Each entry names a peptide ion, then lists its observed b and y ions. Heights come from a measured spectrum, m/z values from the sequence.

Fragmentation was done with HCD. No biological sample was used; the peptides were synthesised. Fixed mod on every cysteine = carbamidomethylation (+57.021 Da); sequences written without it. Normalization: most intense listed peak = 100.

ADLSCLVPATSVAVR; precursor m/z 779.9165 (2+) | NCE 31
175.12 / 3 = y1
187.07 / 1 = b2
300.16 / 4 = b3
387.19 / 3 = b4
531.32 / 1 = y5
547.22 / 4 = b5
660.30 / 4 = b6
703.41 / 1 = y7
759.37 / 1 = b7
800.46 / 100 = y8
899.53 / 21 = y9
1012.61 / 10 = y10
1172.65 / 6 = y11
1259.68 / 5 = y12

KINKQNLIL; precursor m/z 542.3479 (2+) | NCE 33
132.10 / 49 = y1
242.19 / 11 = b2
245.19 / 48 = y2
356.23 / 28 = b3
363.72 / 12 = b6++
420.26 / 90 = b7++
476.80 / 27 = b8++
612.38 / 16 = b5
726.43 / 30 = b6
839.51 / 100 = b7
842.51 / 19 = y7
952.59 / 14 = b8
955.59 / 12 = y8

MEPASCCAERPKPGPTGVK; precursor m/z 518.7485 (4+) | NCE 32
147.11 / 10 = y1
261.09 / 21 = b2
303.20 / 1 = y3
328.19 / 3 = y7++
466.25 / 2 = y13+++
519.59 / 6 = y14+++
548.60 / 18 = y15+++
558.32 / 2 = y6
572.28 / 18 = y16+++
583.34 / 1 = y11++
604.63 / 100 = y17+++
618.86 / 5 = y12++
655.38 / 7 = y7
698.87 / 13 = y13++
778.89 / 11 = y14++
822.40 / 50 = y15++
857.92 / 37 = y16++
880.53 / 2 = y9

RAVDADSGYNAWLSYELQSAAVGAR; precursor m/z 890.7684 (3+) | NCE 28
175.12 / 20 = y1
246.16 / 6 = y2
303.18 / 65 = y3
402.25 / 34 = y4
442.24 / 9 = b4
473.28 / 42 = y5
525.24 / 20 = b10++
544.32 / 38 = y6
560.75 / 53 = b11++
628.30 / 18 = b6
631.35 / 71 = y7
653.79 / 19 = b12++
710.34 / 21 = b13++
759.41 / 81 = y8
772.36 / 13 = b8
835.38 / 9 = b15++
872.49 / 100 = y9
935.42 / 22 = b9
1001.54 / 47 = y10
1020.48 / 11 = b18++
1049.46 / 14 = b10
1120.50 / 100 = b11
1164.60 / 37 = y11
1251.63 / 60 = y12
1306.58 / 35 = b12
1364.72 / 30 = y13
1419.67 / 21 = b13

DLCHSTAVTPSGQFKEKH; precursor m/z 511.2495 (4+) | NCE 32
156.08 / 100 = y1
229.12 / 11 = b2
284.17 / 5 = y2
353.19 / 24 = y9+++
386.87 / 3 = y10+++
393.17 / 4 = b7++
413.21 / 4 = y3
437.23 / 6 = y7++
442.70 / 2 = b8++
480.75 / 18 = y8++
526.21 / 4 = b4
529.27 / 81 = y9++
541.31 / 3 = y4
579.80 / 25 = y10++
605.29 / 5 = y16+++
613.24 / 2 = b5
629.33 / 3 = y11++
688.38 / 6 = y5
714.29 / 7 = b6
785.32 / 29 = b7
873.46 / 5 = y7
884.39 / 14 = b8
960.49 / 7 = y8
1057.54 / 3 = y9

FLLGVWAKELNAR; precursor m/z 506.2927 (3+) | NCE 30
175.12 / 2 = y1
246.16 / 1 = y2
261.16 / 19 = b2
360.20 / 3 = y3
365.71 / 3 = y6++
374.24 / 1 = b3
401.23 / 3 = y7++
473.28 / 6 = y4
494.27 / 25 = y8++
543.81 / 8 = y9++
572.32 / 35 = y10++
602.33 / 16 = y5
628.86 / 100 = y11++
685.40 / 15 = y12++
730.42 / 18 = y6
801.46 / 21 = y7
987.54 / 14 = y8
1086.61 / 1 = y9
1143.63 / 1 = y10